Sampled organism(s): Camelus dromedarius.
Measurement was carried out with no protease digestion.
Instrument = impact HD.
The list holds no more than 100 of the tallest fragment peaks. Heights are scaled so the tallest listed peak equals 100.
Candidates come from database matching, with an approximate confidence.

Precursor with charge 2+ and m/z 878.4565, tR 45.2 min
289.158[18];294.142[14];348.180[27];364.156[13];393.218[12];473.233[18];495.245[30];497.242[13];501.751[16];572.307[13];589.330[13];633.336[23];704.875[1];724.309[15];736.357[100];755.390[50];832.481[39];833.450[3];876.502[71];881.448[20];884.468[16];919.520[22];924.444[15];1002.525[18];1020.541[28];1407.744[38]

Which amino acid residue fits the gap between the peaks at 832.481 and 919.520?
With a residue mass of 87.032, serine (S) matches the gap of 87.039.

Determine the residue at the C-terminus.
Aspartate, written D.

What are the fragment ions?
348.18: y3 +TLD
495.25: y4 +F
736.36: y7 +PSG
924.44: y9 +ST
364.16: b3 +YAE
633.34: b5 +LR
832.48: b7 +AK
919.52: b8 +S
1020.54: b9 +T
704.88: b13++
755.39: b14++ +T
1002.53: b9-H2O

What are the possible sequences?
YAELRAKSTPSGFTLD
Estimated confidence: 99%

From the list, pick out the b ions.
b3, b5, b7, b8, b9, b13 and b14.

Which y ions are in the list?
y3, y4, y7 and y9.

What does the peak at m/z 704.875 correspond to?
The ion b13++ accounts for m/z 704.875: the first 13 residues (YAELRAKSTPSGF), charge 2+.